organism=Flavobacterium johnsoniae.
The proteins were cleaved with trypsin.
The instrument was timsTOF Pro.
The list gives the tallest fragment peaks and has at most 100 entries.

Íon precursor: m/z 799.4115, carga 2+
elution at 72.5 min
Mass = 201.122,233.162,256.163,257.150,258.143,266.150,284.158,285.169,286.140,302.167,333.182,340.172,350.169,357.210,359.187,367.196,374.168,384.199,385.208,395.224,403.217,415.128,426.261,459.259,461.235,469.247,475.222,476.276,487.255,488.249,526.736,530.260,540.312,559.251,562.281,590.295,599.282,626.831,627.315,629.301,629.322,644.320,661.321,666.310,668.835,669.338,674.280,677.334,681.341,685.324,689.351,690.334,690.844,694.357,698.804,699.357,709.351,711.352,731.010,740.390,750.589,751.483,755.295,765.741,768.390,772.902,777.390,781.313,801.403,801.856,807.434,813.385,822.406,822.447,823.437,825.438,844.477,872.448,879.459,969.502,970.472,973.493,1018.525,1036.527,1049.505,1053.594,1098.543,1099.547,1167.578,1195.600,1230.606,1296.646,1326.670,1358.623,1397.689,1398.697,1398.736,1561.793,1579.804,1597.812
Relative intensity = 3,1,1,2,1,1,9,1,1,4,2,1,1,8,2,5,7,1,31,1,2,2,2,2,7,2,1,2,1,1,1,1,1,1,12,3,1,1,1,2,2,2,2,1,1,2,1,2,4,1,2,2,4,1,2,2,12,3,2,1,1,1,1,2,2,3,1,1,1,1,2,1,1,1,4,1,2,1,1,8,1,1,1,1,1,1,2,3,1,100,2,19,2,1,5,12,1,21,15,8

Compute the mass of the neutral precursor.
The calculation (m/z − 1.00728) × 2 returns 1596.808 Da.

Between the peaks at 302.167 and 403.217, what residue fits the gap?
Here the gap is 101.050, a match for threonine (T) with its residue mass of 101.048.

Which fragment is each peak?
y4 = 461.235; y5 +T = 562.281; y6 +F = 709.351; y7 +L = 822.447; y8 +F = 969.502; y9 +E = 1098.543; y10 +P = 1195.600; y11 +T = 1296.646; y12 +T = 1397.689; y12²⁺ = 699.357; b2 +TV = 201.122; b3 +T = 302.167; b4 +T = 403.217; b6 +PE = 629.322; b9 +FLF = 1036.527; y2-H2O = 258.143; y12-H2O²⁺ = 690.334; y12-NH3²⁺ = 690.844; b3-H2O = 284.158; b4-H2O = 385.208; b9-H2O = 1018.525; precursor = 1597.812; internal PEF = 374.168; internal PEFL = 487.255; y9 M+1 = 1099.547

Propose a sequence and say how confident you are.
TVTTPEFLFTNAEK (99%)

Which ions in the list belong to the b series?
b2, b3, b4, b6 and b9.